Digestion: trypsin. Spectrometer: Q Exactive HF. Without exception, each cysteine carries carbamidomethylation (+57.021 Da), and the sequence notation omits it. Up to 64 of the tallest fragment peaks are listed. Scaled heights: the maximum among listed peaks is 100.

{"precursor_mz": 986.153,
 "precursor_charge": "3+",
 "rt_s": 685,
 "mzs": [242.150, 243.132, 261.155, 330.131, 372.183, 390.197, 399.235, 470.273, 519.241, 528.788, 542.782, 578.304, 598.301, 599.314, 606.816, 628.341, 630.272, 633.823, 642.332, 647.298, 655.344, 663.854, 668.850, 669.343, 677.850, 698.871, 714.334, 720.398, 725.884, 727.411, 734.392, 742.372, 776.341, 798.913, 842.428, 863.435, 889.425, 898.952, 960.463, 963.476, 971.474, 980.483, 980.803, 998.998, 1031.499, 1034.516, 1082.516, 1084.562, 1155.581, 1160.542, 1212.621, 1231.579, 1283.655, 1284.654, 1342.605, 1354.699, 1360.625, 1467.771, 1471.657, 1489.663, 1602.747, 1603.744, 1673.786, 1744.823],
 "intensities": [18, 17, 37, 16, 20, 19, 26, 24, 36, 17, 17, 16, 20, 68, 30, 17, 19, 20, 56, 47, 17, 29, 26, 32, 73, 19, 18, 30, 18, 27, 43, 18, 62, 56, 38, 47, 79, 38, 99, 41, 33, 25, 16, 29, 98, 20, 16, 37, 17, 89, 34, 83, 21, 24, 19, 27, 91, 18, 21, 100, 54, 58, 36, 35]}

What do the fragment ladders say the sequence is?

Since the precursor at m/z 986.153 has charge 3+, its neutral mass is 2955.437 Da.

y ladder (C-terminus first), start = water + proton (19.018):
y2 261.155: +242.137 = maybe E + L/I, or K + N; order not shown
y3 390.197: +129.042 = E
y4 519.241: +129.044 = E
y5 647.298: +128.057 = Q
y6 776.341: +129.043 = E
y7 889.425: +113.084 = L/I
y8 960.463: +71.038 = A
y9 1031.499: +71.036 = A
y10 1160.542: +129.043 = E
y11 1231.579: +71.037 = A
y12 1360.625: +129.046 = E
y13 1489.663: +129.038 = E
y14 1602.747: +113.084 = L/I
y15 1673.786: +71.039 = A
y16 1744.823: +71.037 = A
Between the last y ion and the whole peptide (MH+): 1211.62 = a gap, left open

Beginning at a proton (1.007), read the b ions from the N-terminus:
b? 399.235: +398.228 = a gap, left open
b? 470.273: +71.038 = A
b? 599.314: +129.041 = E
b? 727.411: +128.097 = K
b? 842.428: +115.017 = D
b? 971.474: +129.046 = E
b? 1084.562: +113.088 = L/I
b? 1212.621: +128.059 = Q
b? 1283.655: +71.034 = A
b? 1354.699: +71.044 = A
b? 1467.771: +113.072 = L/I

Result: <398.228>AEKDELQAALEEAEAALEQEE<242.137>, incomplete where a mass is shown. Each L may be isoleucine.

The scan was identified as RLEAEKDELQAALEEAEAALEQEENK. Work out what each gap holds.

398.228 = RLE (calculated 398.228)
242.137 = NK (calculated 242.138)
Calculated mass 2955.431 Da; observed 2955.437 Da.

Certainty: 99%
Assigned peaks: 261.155 [y2] | 390.197 [y3] | 519.241 [y4] | 647.298 [y5] | 776.341 [y6] | 889.425 [y7] | 960.463 [y8] | 1031.499 [y9] | 1160.542 [y10] | 1231.579 [y11] | 1360.625 [y12] | 1489.663 [y13] | 1602.747 [y14] | 1673.786 [y15] | 1744.823 [y16] | 399.235 [b3] | 470.273 [b4] | 599.314 [b5] | 727.411 [b6] | 842.428 [b7] | 971.474 [b8] | 1084.562 [b9] | 542.782 [b9++] | 1212.621 [b10] | 606.816 [b10++] | 1283.655 [b11] | 642.332 [b11++] | 1354.699 [b12] | 677.850 [b12++] | 1467.771 [b13] | 734.392 [b13++] | 798.913 [b14++] | 863.435 [b15++] | 898.952 [b16++] | 963.476 [b17++] | 998.998 [b18++] | 1034.516 [b19++] | 1155.581 [b21++] | 372.183 [y3-H2O] | 630.272 [y5-NH3] | 1342.605 [y12-H2O] | 1471.657 [y13-H2O] | 598.301 [b10-NH3++] | 633.823 [b11-NH3++] | 668.850 [b12-H2O++] | 669.343 [b12-NH3++] | 725.884 [b13-NH3++] | 980.483 [precursor-NH3+++] | 242.150 [internal-LQ] | 243.132 [internal-LE] | 330.131 [internal-EAE] | 1284.654 [b11 M+1] | 1603.744 [y14 M+1]